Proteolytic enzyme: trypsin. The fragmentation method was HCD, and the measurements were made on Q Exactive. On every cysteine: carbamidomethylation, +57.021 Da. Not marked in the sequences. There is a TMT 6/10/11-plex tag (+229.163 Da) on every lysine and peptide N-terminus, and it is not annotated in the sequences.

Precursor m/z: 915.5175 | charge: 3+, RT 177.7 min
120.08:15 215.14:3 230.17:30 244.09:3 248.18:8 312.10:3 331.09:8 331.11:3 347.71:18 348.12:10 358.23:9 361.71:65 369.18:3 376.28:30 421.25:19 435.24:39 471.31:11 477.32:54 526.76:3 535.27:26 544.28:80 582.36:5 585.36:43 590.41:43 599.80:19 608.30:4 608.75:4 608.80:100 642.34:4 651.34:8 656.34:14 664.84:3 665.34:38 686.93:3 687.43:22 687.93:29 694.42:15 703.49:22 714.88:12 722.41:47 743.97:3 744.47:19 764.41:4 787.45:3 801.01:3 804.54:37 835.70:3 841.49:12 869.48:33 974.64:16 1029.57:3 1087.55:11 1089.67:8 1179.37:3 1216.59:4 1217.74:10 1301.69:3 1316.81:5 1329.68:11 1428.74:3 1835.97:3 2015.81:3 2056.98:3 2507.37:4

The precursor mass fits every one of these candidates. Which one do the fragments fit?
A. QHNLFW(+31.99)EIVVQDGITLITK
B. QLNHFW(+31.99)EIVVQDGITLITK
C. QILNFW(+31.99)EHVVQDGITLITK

Answer B: QLNHFW(+31.99)EIVVQDGITLITK. Matches among the b and y ions: 23 for A, 25 for B and 17 for C.

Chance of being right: 90%
Peak identities:
* 120.08 = immonium F
* 215.14 = int(IT)
* 230.17 = cleaved tag
* 244.09 = int(QD)
* 348.12 = int(W(+31.99)E)
* 358.23 = b1
* 361.71 = b4^2+
* 376.28 = y1
* 435.24 = b5^2+
* 471.31 = b2
* 477.32 = y2
* 535.27 = b6-H2O^2+
* 544.28 = b6^2+
* 585.36 = b3
* 590.41 = y3
* 599.80 = b7-H2O^2+
* 608.80 = b7^2+
* 656.34 = b8-H2O^2+
* 665.34 = b8^2+
* 694.42 = a4
* 703.49 = y4
* 714.88 = b9^2+
* 722.41 = b4
* 764.41 = b10^2+
* 804.54 = y5
* 841.49 = a5
* 869.48 = b5
* 974.64 = y7
* 1087.55 = b6
* 1089.67 = y8
* 1216.59 = b7
* 1217.74 = y9
* 1301.69 = a8
* 1316.81 = y10
* 1329.68 = b8
* 1428.74 = b9